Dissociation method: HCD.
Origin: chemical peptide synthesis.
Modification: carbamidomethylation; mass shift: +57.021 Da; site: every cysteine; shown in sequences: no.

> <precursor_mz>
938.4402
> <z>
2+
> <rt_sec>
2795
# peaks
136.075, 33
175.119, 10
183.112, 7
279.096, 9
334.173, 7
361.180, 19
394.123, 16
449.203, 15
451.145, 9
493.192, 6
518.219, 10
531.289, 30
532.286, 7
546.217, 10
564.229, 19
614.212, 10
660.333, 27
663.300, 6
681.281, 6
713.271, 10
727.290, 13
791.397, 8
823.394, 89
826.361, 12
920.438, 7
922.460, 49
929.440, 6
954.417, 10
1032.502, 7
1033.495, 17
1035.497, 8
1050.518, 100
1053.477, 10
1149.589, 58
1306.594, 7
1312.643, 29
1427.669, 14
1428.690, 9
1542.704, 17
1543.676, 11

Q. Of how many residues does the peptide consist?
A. 16 residues.

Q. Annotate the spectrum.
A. 175.119 -> y1, 361.180 -> y3, 531.289 -> y5, 660.333 -> y6, 823.394 -> y7, 922.460 -> y8, 1050.518 -> y9, 1149.589 -> y10, 1312.643 -> y11, 1427.669 -> y12, 1542.704 -> y13, 334.173 -> b3, 449.203 -> b4, 564.229 -> b5, 727.290 -> b6, 826.361 -> b7, 954.417 -> b8, 1053.477 -> b9, 1032.502 -> y9-H2O, 1033.495 -> y9-NH3, 546.217 -> b5-H2O, 929.440 -> precursor-H2O²⁺, 279.096 -> int YD, 394.123 -> int YDD, 451.145 -> int GYDD, 493.192 -> int DDYV, 136.075 -> immonium Y

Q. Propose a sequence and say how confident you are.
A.
1. LGYDDYVQVYEGLGER	99%

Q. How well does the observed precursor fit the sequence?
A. The deviation from the calculated m/z of 938.4416 is -1.5 ppm.

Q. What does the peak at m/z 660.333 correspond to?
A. m/z: 660.333 | Ion: y6 | Description: the last 6 residues (EGLGER), charge 1+